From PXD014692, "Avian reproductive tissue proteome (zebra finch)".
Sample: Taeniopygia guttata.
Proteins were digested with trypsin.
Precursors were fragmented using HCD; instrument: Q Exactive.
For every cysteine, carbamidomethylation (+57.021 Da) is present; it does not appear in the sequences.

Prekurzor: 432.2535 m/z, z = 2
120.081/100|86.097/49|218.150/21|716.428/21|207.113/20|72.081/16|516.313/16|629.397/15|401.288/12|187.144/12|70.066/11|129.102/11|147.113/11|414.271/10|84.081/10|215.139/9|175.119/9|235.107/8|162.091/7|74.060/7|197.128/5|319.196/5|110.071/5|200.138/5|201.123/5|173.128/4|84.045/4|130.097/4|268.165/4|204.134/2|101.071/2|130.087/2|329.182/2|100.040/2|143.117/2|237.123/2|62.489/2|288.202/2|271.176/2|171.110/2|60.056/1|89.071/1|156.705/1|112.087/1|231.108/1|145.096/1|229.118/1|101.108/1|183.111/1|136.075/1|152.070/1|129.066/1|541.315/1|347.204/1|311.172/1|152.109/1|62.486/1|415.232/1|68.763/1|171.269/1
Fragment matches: [(175.119, "y1"), (288.202, "y2"), (401.288, "y3"), (516.313, "y4"), (629.397, "y5"), (716.428, "y6"), (235.107, "b2"), (271.176, "y2-NH3"), (207.113, "a2"), (173.128, "int(SI-CO)"), (183.111, "int(SI-H2O)"), (201.123, "int(SI)"), (229.118, "int(ID)"), (86.097, "immonium L/I"), (112.087, "immonium R-NH3"), (120.081, "immonium F")]
Sequence: FSIDLLR - 50%; or FSIDIIR - 50%
Mass alone cannot separate the I and L versions.